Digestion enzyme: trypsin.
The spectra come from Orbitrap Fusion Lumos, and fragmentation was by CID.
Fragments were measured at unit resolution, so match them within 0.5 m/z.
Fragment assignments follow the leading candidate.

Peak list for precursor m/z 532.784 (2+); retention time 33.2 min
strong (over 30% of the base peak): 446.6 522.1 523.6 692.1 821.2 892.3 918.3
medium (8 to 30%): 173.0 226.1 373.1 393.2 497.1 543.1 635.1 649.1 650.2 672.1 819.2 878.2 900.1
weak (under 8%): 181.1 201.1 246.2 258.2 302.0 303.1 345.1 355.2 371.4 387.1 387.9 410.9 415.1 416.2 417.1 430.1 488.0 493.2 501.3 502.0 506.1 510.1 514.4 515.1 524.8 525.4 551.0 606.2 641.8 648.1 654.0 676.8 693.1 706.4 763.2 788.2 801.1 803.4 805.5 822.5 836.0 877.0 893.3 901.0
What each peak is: y3 +FVK = 393.2; y4 +E = 522.1; y5 +I = 635.1; y6 +G = 692.1; y7 +E = 821.2; y8 +A = 892.3; y8 2+ = 446.6; y9 2+ +T = 497.1; b2 +AT = 173.0; b4 +AE = 373.1; b5 +G = 430.1; b6 +I = 543.1; b7 +E = 672.1; b8 +F = 819.2; b9 +V = 918.3; b3-H2O = 226.1; b7-H2O = 654.0; b9-H2O = 900.1; a4 = 345.1; prec-H2O 2+ = 523.6; y6 isotope = 693.1; y8 isotope = 893.3; b9-H2O isotope = 901.0
Hits:
1. ATAEGIEFVK: near certain, 99%
Modifications: none; Explained intensity: 77%; Bond coverage: 9 of 9; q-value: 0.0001; Observed mass: 1063.553 Da; Order not fixed by the main ion series: none